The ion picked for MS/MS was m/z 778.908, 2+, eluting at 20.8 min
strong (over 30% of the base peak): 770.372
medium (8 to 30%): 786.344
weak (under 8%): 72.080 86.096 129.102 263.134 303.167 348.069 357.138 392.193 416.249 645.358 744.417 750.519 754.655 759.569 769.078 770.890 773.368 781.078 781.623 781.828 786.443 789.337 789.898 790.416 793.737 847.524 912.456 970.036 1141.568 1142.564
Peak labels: imm L/I 86.10; b7 744.42; y10 1141.57; b6 645.36; y8 912.46; imm V 72.08; b4 416.25; b3 303.17
ID: SSKITQVISSCFTR
Posterior probability: 70%
Neutral mass: 1555.801 Da

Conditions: The protein sample was treated with trypsin for digestion. The spectra were recorded with CID fragmentation.